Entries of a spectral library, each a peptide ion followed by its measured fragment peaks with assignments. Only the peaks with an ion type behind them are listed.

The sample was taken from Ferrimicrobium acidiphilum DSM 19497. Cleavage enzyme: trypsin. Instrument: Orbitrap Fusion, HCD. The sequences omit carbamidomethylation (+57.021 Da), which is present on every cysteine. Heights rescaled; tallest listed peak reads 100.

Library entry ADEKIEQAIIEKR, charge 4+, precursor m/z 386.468
Peak: 159.076, Intensity: 8.3 [a2]
Peak: 175.118, Intensity: 13.8 [y1]
Peak: 187.071, Intensity: 6.3 [b2]
Peak: 215.138, Intensity: 4.4 [int IE-CO]
Peak: 217.082, Intensity: 7.4 [int DE-CO]
Peak: 243.134, Intensity: 4.8 [int IE]
Peak: 245.076, Intensity: 4.2 [int DE]
Peak: 273.174, Intensity: 11.6 [y4++]
Peak: 303.214, Intensity: 35.3 [y2]
Peak: 329.715, Intensity: 5.5 [y5++]
Peak: 365.234, Intensity: 4.2 [y6++]
Peak: 409.919, Intensity: 4.3 [y10+++]
Peak: 414.245, Intensity: 3.7 [y3-H2O]
Peak: 420.258, Intensity: 5.0 [y7-H2O++]
Peak: 420.752, Intensity: 9.7 [y7-NH3++]
Peak: 429.264, Intensity: 3.5 [y7++]
Peak: 432.257, Intensity: 44.1 [y3]
Peak: 444.209, Intensity: 2.9 [b4]
Peak: 484.782, Intensity: 5.9 [y8-H2O++]
Peak: 486.258, Intensity: 7.8 [int DEKI]
Peak: 491.276, Intensity: 11.3 [y12+++]
Peak: 493.784, Intensity: 5.4 [y8++]
Peak: 499.287, Intensity: 3.0 [int KIEQ]
Peak: 528.317, Intensity: 3.2 [y4-NH3]
Peak: 545.342, Intensity: 100.0 [y4]
Peak: 550.329, Intensity: 9.8 [y9++]
Peak: 614.376, Intensity: 8.3 [y10++]
Peak: 641.402, Intensity: 3.0 [y5-NH3]
Peak: 658.427, Intensity: 33.0 [y5]
Peak: 729.463, Intensity: 22.1 [y6]
Peak: 796.382, Intensity: 4.5 [b7-H2O]
Peak: 797.373, Intensity: 5.9 [b7-NH3]
Peak: 814.397, Intensity: 18.9 [b7]
Peak: 840.491, Intensity: 3.2 [y7-NH3]
Peak: 857.522, Intensity: 7.8 [y7]
Peak: 986.565, Intensity: 5.1 [y8]
Reliability: 0.99

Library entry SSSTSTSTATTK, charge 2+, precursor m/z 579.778
Peak: 147.077, Intensity: 26.1 [a2]
Peak: 157.061, Intensity: 5.5 [b2-H2O]
Peak: 161.092, Intensity: 6.1 [int ST-CO]
Peak: 171.076, Intensity: 8.2 [int ST-H2O]
Peak: 175.071, Intensity: 25.8 [b2]
Peak: 189.087, Intensity: 9.3 [int ST]
Peak: 244.093, Intensity: 20.6 [b3-H2O]
Peak: 248.160, Intensity: 8.5 [y2]
Peak: 345.141, Intensity: 16.0 [b4-H2O]
Peak: 349.210, Intensity: 6.8 [y3]
Peak: 420.246, Intensity: 6.4 [y4]
Peak: 440.223, Intensity: 7.3 [y9-H2O++]
Peak: 483.742, Intensity: 10.6 [y10-H2O++]
Peak: 521.293, Intensity: 9.7 [y5]
Peak: 608.328, Intensity: 21.2 [y6]
Peak: 709.376, Intensity: 49.8 [y7]
Peak: 778.403, Intensity: 7.3 [y8-H2O]
Peak: 796.408, Intensity: 100.0 [y8]
Peak: 879.447, Intensity: 6.7 [y9-H2O]
Peak: 897.457, Intensity: 41.1 [y9]
Peak: 966.478, Intensity: 6.2 [y10-H2O]
Peak: 984.487, Intensity: 58.9 [y10]
Peak: 1071.515, Intensity: 7.6 [y11]
Reliability: 0.99